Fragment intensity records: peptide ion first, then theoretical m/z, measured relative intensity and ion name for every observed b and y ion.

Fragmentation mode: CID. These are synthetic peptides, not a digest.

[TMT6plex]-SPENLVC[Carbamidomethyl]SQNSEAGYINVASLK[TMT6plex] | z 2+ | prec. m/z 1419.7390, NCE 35
- 1978.938 (28) (b16);
- 1969.985 (58) (y16);
- 1865.854 (36) (b15);
- 1809.954 (35) (y15);
- 1722.922 (12) (y14);
- 1702.790 (19) (b14);
- 1645.769 (46) (b13);
- 1594.864 (40) (y13);
- 1574.732 (53) (b12);
- 1480.821 (30) (y12);
- 1445.689 (18) (b11);
- 1393.789 (20) (y11);
- 1358.657 (43) (b10);
- 1264.746 (77) (y10);
- 1261.642 (32) (y21++);
- 1244.614 (41) (b9);
- 1213.115 (4) (y20++);
- 1193.709 (100) (y9);
- 1148.594 (6) (y19++);
- 1136.688 (33) (y8);
- 1116.556 (22) (b8);
- 1091.572 (5) (y18++);
- 1035.030 (8) (y17++);
- 1029.524 (43) (b7);
- 985.496 (3) (y16++);
- 973.624 (42) (y7);
- 905.481 (2) (y15++);
- 869.493 (89) (b6);
- 861.965 (23) (y14++);
- 860.540 (72) (y6);
- 770.425 (61) (b5);
- 746.497 (25) (y5);
- 740.914 (3) (y12++);
- 697.398 (3) (y11++);
- 657.341 (36) (b4);
- 647.429 (51) (y4);
- 576.392 (43) (y3);
- 543.298 (19) (b3);
- 489.360 (19) (y2)

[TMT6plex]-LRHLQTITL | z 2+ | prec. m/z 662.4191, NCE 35
- 1091.689 (9) (b7);
- 981.584 (7) (y8);
- 978.605 (6) (b6);
- 877.557 (9) (b5);
- 825.483 (4) (y7);
- 749.498 (11) (b4);
- 636.414 (8) (b3);
- 596.872 (73) (b8++);
- 575.340 (21) (y5);
- 546.348 (91) (b7++);
- 499.355 (9) (b2);
- 491.296 (2) (y8++);
- 489.806 (100) (b6++);
- 439.282 (43) (b5++);
- 413.245 (1) (y7++);
- 375.253 (5) (b4++);
- 343.254 (5) (b1);
- 233.150 (5) (y2)

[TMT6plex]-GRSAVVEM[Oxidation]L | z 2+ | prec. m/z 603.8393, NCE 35
- 928.541 (17) (b7);
- 799.499 (16) (b6);
- 700.430 (9) (b5);
- 538.292 (51) (b8++);
- 530.325 (5) (b3);
- 507.248 (16) (y4);
- 464.774 (100) (b7++);
- 443.293 (3) (b2);
- 408.180 (2) (y3);
- 400.253 (12) (b6++);
- 350.719 (5) (b5++);
- 301.185 (2) (b4++);
- 287.192 (2) (b1);
- 279.137 (5) (y2)

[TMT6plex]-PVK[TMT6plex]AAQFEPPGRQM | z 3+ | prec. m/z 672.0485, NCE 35
- 1329.793 (5) (b8);
- 1231.589 (2) (y11);
- 1160.552 (4) (y10);
- 1089.515 (7) (y9);
- 1053.682 (3) (b6);
- 961.456 (13) (y8);
- 933.044 (2) (b13++);
- 925.624 (6) (b5);
- 869.014 (5) (b12++);
- 854.586 (4) (b4);
- 844.461 (5) (y13++);
- 814.388 (6) (y7);
- 794.927 (12) (y12++);
- 790.964 (6) (b11++);
- 783.549 (2) (b3);
- 713.927 (13) (b9++);
- 685.345 (100) (y6);
- 665.400 (73) (b8++);
- 616.298 (12) (y11++);
- 600.879 (60) (b7++);
- 588.292 (18) (y5);
- 527.345 (72) (b6++);
- 491.239 (2) (y4);
- 463.315 (23) (b5++);
- 434.218 (2) (y3);
- 427.797 (21) (b4++);
- 426.291 (8) (b2);
- 392.278 (11) (b3++);
- 343.176 (6) (y6++);
- 327.223 (1) (b1);
- 294.650 (3) (y5++)

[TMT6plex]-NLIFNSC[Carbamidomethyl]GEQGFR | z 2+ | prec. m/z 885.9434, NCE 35
- 1596.768 (8) (b12);
- 1449.699 (4) (b11);
- 1427.674 (17) (y12);
- 1392.678 (8) (b10);
- 1314.590 (46) (y11);
- 1264.619 (32) (b9);
- 1201.505 (100) (y10);
- 1135.577 (4) (b8);
- 1078.555 (9) (b7);
- 1054.437 (38) (y9);
- 940.394 (27) (y8);
- 918.525 (11) (b6);
- 853.362 (14) (y7);
- 831.493 (27) (b5);
- 717.450 (30) (b4);
- 693.331 (11) (y6);
- 636.310 (2) (y5);
- 570.381 (61) (b3);
- 507.267 (27) (y4);
- 457.297 (65) (b2);
- 379.209 (3) (y3);
- 344.213 (40) (b1)

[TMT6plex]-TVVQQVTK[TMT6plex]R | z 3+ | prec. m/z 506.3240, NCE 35
- 884.540 (7) (b6);
- 785.472 (28) (b5);
- 732.493 (7) (y4);
- 671.927 (100) (b8++);
- 657.413 (41) (b4);
- 633.424 (10) (y3);
- 593.877 (52) (y8++);
- 544.343 (21) (y7++);
- 529.355 (59) (b3);
- 494.809 (21) (y6++);
- 430.286 (45) (b2);
- 366.750 (7) (y4++);
- 331.218 (14) (b1);
- 317.216 (3) (y3++);
- 175.119 (24) (y1)

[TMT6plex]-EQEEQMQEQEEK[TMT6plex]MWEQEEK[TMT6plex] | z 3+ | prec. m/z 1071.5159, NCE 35
- 1694.882 (4) (y9);
- 1647.701 (24) (b11);
- 1565.840 (10) (y8);
- 1518.658 (53) (b10);
- 1427.667 (29) (y18++);
- 1419.136 (100) (b18++);
- 1389.615 (18) (b9);
- 1363.638 (20) (y17++);
- 1354.615 (65) (b17++);
- 1299.117 (45) (y16++);
- 1290.093 (61) (b16++);
- 1261.557 (47) (b8);
- 1234.596 (39) (y15++);
- 1226.064 (71) (b15++);
- 1208.582 (45) (y7);
- 1170.566 (24) (y14++);
- 1161.543 (55) (b14++);
- 1132.514 (43) (b7);
- 1105.046 (14) (y13++);
- 1077.541 (22) (y6);
- 1041.017 (41) (y12++);
- 1004.456 (53) (b6);
- 1002.983 (67) (b12++);
- 976.495 (37) (y11++);
- 912.466 (16) (y10++);
- 891.462 (53) (y5);
- 873.415 (63) (b5);
- 847.945 (65) (y9++);
- 783.424 (63) (y8++);
- 762.419 (59) (y4);
- 745.357 (69) (b4);
- 634.361 (18) (y3);
- 616.314 (49) (b3);
- 505.318 (33) (y2);
- 487.271 (22) (b2);
- 376.276 (31) (y1);
- 359.213 (14) (b1)

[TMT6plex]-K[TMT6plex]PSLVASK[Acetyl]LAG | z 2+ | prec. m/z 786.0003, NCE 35
- 1311.840 (2) (b8);
- 1141.734 (4) (b7);
- 1054.703 (7) (b6);
- 984.572 (7) (y10);
- 983.665 (7) (b5);
- 884.597 (4) (b4);
- 800.488 (1) (y8);
- 771.513 (6) (b3);
- 748.484 (69) (b10++);
- 712.966 (100) (b9++);
- 684.481 (4) (b2);
- 656.424 (62) (b8++);
- 588.335 (4) (y6);
- 587.428 (10) (b1);
- 571.371 (5) (b7++);
- 527.855 (7) (b6++);
- 517.298 (1) (y5);
- 492.790 (6) (y10++);
- 430.266 (3) (y4);
- 400.747 (1) (y8++)

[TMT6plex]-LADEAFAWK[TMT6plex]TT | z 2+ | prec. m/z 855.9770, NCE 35
- 1368.700 (17) (y10);
- 1297.663 (11) (y9);
- 1182.636 (58) (y8);
- 1133.583 (12) (b8);
- 1053.593 (22) (y7);
- 982.556 (20) (y6);
- 947.504 (31) (b7);
- 876.466 (20) (b6);
- 835.488 (40) (y5);
- 796.448 (67) (b10++);
- 764.450 (29) (y4);
- 745.924 (100) (b9++);
- 729.398 (27) (b5);
- 684.854 (10) (y10++);
- 658.361 (30) (b4);
- 649.335 (3) (y9++);
- 591.821 (2) (y8++);
- 578.371 (22) (y3);
- 529.318 (90) (b3);
- 527.300 (2) (y7++);
- 414.291 (14) (b2);
- 343.254 (18) (b1)

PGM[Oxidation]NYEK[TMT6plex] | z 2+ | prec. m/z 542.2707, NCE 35
- 986.481 (5) (y6);
- 929.460 (5) (y5);
- 782.425 (32) (y4);
- 708.266 (10) (b6);
- 668.382 (41) (y3);
- 579.223 (15) (b5);
- 505.318 (100) (y2);
- 493.744 (9) (y6++);
- 465.234 (30) (y5++);
- 416.160 (14) (b4);
- 391.716 (2) (y4++);
- 376.276 (58) (y1);
- 302.117 (18) (b3)

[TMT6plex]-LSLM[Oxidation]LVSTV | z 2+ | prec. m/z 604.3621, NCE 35
- 989.590 (22) (b7);
- 902.558 (100) (b6);
- 803.490 (16) (b5);
- 690.406 (7) (b4);
- 543.370 (2) (b3);
- 518.318 (4) (y5);
- 405.234 (2) (y4);
- 306.166 (29) (y3);
- 219.134 (9) (y2)